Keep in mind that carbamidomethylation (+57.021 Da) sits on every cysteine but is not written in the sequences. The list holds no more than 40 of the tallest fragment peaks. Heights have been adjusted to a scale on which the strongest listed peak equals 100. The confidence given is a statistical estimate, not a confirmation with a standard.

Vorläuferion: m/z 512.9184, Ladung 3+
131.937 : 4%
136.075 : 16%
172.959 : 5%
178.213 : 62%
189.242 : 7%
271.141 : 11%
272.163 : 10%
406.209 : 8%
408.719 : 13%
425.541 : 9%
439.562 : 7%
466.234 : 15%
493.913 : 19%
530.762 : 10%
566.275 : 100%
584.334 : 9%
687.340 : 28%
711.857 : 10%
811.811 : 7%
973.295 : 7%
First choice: YK(gg)AEDEVQRER, very strong
Formula: C63H101N21O24; Monoisotopic mass: 1535.7328 Da; Matched intensity: 54%; Cleavages seen: 5 of 10; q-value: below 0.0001; Taxon: Homo sapiens; Measured neutral mass: 1535.733 Da
Peaks accounted for: {"Imm-Y": 136.075, "b2": 406.209, "y6²⁺": 408.719, "y7²⁺": 466.234, "y8²⁺": 530.762, "y9²⁺": 566.275, "y10²⁺": 687.340}

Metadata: The origin of the sample is Homo sapiens. Recorded for this sample: strain: HEK293T; material: cells; genotype: mysterin RING finger mutant (H4014N) overexpression; extract: K-ε-GG ubiquitin remnant peptide enrichment. Cleavage enzyme: trypsin. Mass spectrometer: Orbitrap Fusion Lumos. Fragmentation method: HCD.